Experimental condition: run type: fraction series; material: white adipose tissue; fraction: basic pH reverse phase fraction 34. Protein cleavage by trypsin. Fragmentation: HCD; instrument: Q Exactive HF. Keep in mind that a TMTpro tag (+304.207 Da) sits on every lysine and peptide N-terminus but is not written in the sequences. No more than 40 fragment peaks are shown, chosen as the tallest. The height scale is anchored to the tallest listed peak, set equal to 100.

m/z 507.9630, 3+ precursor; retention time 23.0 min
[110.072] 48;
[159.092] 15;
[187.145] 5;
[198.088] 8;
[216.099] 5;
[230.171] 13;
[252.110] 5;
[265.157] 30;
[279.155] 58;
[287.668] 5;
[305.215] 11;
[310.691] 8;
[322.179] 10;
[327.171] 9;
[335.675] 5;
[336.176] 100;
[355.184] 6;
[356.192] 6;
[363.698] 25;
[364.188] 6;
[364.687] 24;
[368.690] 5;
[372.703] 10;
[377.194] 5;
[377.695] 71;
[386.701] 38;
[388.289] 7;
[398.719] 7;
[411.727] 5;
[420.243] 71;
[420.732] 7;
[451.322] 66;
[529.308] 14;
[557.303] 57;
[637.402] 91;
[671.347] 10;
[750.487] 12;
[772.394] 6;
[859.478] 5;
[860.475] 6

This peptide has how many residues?
7 residues in total.

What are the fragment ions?
451.32 y1+ +K, 637.40 y2+ +W, 750.49 y3+ +I, 420.24 b1+ +D, 557.30 b2+ +H, 279.16 b2++, 671.35 b3+ +N, 336.18 b3++, 772.39 b4+ +T, 386.70 b4++, 310.69 y2-NH3++, 327.17 b3-H2O++, 377.70 b4-H2O++, 529.31 a2+, 198.09 int(NT-H2O), 216.10 int(NT), 252.11 int(HN), 110.07 Imm-H, 159.09 Imm-W, 305.22 cleaved tag

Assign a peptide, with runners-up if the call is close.
DHNTIWK
Probability: 99%

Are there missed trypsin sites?
Missed sites: 0.

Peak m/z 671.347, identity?
The annotation at m/z 671.347 is b3+, which stands for the first 3 residues (DHN), charge 1+.

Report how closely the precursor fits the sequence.
Using the theoretical m/z of 507.9605, one obtains an error of +4.9 ppm.